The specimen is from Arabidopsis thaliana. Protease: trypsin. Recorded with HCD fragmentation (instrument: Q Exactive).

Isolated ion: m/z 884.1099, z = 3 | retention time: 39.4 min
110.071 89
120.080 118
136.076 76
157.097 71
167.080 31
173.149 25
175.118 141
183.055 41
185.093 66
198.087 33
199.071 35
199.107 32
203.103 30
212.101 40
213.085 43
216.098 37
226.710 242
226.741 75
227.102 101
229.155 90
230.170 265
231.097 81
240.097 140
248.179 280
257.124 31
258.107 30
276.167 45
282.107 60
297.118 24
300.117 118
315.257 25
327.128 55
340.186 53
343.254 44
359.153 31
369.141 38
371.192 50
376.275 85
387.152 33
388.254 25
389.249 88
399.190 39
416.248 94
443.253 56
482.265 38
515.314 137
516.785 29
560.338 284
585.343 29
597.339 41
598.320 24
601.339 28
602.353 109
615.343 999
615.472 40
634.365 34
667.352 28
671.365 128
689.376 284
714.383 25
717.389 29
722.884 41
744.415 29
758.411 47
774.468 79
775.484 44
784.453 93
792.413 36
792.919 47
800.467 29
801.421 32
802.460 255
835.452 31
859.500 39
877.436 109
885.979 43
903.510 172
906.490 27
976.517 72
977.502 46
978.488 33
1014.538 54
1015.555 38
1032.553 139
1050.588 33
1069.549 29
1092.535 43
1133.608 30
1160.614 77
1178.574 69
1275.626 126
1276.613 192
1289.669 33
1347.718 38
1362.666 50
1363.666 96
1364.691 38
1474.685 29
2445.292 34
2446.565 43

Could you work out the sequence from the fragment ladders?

Given a precursor m/z of 884.1099 and a charge of 3+, the neutral mass equals 2649.308 Da.

y ladder (C-terminus first), start = water + proton (19.018):
y1 175.118: +156.100 = R
y2 276.167: +101.049 = T
y3 389.249: +113.082 = L/I
y5 615.343: +226.094 = a mass that would fit E + P
y7 877.436: +262.093 = a mass that would fit D + F, or M + M
y8 976.517: +99.081 = V
y10 1178.574: +202.057 = a mass that would fit D + S
y11 1275.626: +97.052 = P
y12 1362.666: +87.040 = S
Whole peptide (MH+) minus the last y ion: 1287.65 = a gap, not read here

b-ion series, N-terminus onward, starting at 1.007 (a proton):
b1 416.248: +415.241 = W with the terminal +229.16
b2 515.314: +99.066 = V
b3 602.353: +87.039 = S
b4 689.376: +87.023 = S
b5 802.460: +113.084 = L/I
b6 903.510: +101.050 = T
b7 1032.553: +129.043 = E
b8 1160.614: +128.061 = Q

b 1160.614 plus y 1362.666 differs from the neutral mass plus two protons by 128.04 = Q

That gives [+229.1629]-WVSSLTEQQSP<202.057>V<262.093><226.094>LTR; these steps do not settle the rest. Each L may be isoleucine.

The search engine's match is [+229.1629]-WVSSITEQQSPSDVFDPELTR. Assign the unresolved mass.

202.057: SD, 202.059 by calculation
262.093: FD, 262.095 by calculation
226.094: PE, 226.095 by calculation
Its calculated mass is 2649.313 Da, and the precursor gives 2649.308.

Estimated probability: 0.99
Peak annotations: 615.343 -> y5; 689.376 -> b4; 230.170 -> cleaved tag; 802.460 -> b5; 1276.613 -> y11 13C; 903.510 -> b6; 175.118 -> y1; 240.097 -> int EQ-18; 1032.553 -> b7; 515.314 -> b2; 671.365 -> b4-18; 1275.626 -> y11; 300.117 -> int PSD; 120.080 -> imm F; 602.353 -> b3; 877.436 -> y7; 227.102 -> int PE; 416.248 -> b1; 784.453 -> b5-18; 389.249 -> y3; 231.097 -> int TE; 774.468 -> a5; 1160.614 -> b8; 976.517 -> y8; 157.097 -> int SP-28; 1178.574 -> y10; 185.093 -> int SP; 282.107 -> int PSD-18; 1014.538 -> b7-18; 340.186 -> int PEL; 1362.666 -> y12; 276.167 -> y2; 775.484 -> a5 13C; 213.085 -> int DP; 597.339 -> y5-18; 399.190 -> int PSDV; 1015.555 -> b7-18 13C; 216.098 -> int QS; 198.087 -> int QS-18; 387.152 -> int SPSD; 199.107 -> int PE-28; 257.124 -> int QQ; 167.080 -> int SP-18; 359.153 -> int TEQ; 203.103 -> int TE-28; 258.107 -> int EQ; 388.254 -> a1; 598.320 -> y5-17